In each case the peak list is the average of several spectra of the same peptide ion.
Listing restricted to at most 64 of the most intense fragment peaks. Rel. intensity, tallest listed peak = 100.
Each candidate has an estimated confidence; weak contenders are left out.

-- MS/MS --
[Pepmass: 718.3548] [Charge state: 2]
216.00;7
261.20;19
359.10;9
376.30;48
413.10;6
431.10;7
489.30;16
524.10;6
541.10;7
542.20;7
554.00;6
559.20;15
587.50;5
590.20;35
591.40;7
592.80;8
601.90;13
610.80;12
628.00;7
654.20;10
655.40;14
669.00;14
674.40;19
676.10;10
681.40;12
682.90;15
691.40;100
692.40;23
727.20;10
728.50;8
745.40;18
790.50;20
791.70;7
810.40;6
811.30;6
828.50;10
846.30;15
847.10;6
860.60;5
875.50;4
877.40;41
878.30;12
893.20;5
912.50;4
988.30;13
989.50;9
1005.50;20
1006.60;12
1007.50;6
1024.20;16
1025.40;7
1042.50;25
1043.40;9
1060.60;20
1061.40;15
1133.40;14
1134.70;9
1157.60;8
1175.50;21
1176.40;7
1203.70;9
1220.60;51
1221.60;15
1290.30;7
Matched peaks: y2 +NK 261.20 | y3 +D 376.30 | y4 +I 489.30 | y5 +T 590.20 | y6 +T 691.40 | y7 +V 790.50 | y8 +S 877.40 | y9 +Q 1005.50 | y10 +Q 1133.40 | y11 +S 1220.60 | y11 2+ 610.80 | b2 +SQ 216.00 | b4 +SQ 431.10 | b5 +Q 559.20 | b7 +SV 745.40 | b8 +T 846.30 | b10 +TI 1060.60 | b11 +D 1175.50 | y3-NH3 359.10 | y6-NH3 674.40 | y11-H2O 2+ 601.90 | b4-H2O 413.10 | b5-H2O 541.10 | b5-NH3 542.20 | b7-H2O 727.20 | b8-H2O 828.50 | b10-H2O 1042.50 | b11-H2O 1157.60 | y6 isotope 692.40 | y8 isotope 878.30 | y9 isotope 1006.60 | b10-H2O isotope 1043.40 | b10 isotope 1061.40 | b11 isotope 1176.40 | y11 isotope 1221.60
Ranked matches:
* SQSQQSVTTIDNK	99%
Modified residues: none | Formula: C57H98N18O25 | Backbone bonds with an ion: 10 of 12 | Residues whose order the peaks leave open: S1-Q2, N12-K13

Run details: The sample was sourced from Schizosaccharomyces pombe. Method used for fragmentation: CID. MS2 resolution: low (0.5 m/z tolerance).